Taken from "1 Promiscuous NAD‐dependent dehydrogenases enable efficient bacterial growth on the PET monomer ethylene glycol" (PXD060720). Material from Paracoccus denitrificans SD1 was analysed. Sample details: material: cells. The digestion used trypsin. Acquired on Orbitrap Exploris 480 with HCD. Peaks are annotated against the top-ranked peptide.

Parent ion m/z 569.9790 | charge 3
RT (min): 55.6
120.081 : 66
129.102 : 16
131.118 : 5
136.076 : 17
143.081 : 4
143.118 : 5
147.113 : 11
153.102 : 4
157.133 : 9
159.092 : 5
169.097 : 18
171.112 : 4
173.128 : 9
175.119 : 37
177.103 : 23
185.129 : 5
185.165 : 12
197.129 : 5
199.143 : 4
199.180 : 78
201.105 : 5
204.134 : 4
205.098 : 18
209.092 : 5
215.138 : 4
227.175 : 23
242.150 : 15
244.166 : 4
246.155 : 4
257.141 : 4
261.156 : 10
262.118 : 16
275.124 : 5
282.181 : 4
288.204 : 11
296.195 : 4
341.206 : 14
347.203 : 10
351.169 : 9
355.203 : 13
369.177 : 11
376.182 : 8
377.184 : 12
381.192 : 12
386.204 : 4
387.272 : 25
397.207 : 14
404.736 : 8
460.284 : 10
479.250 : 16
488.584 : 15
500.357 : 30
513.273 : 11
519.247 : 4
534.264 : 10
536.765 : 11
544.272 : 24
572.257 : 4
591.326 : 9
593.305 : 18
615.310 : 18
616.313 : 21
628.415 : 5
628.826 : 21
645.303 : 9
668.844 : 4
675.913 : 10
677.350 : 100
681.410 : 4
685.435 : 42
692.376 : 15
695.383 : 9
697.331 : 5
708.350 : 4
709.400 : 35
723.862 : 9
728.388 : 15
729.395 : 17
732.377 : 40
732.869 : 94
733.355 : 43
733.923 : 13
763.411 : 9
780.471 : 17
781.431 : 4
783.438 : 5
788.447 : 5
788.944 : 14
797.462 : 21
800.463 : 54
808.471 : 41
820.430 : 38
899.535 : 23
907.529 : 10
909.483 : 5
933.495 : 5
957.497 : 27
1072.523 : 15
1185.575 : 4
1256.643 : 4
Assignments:
ion	m/z
y1 +R	175.119
y2 +A	246.155
y3 +T	347.203
y4 +L	460.284
y5 +M	591.326
y6 +T	692.376
y7 +A	763.411
y8 +G	820.430
y9 +H	957.497
y9++	479.250
y10 +D	1072.523
y10++	536.765
y11++ +L	593.305
y12 +A	1256.643
y12++	628.826
y13++ +P	677.350
b2 +LI	227.175
y13-NH3++	668.844
y14-H2O++	732.377
y14-NH3++	732.869
b12-NH3++	616.313
a2	199.180
internal PAL	282.181
internal PALD	397.207
internal PALDH	534.264
Top hit: LIQPALDHGATMLTAR
Est. probability: 99%
Close rivals: none
Matched intensity: 39%
Bond coverage: 14 of 15
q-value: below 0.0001
Taxon: Paracoccus denitrificans
Precursor neutral mass: 1706.915 Da
Stretches of unproven order: none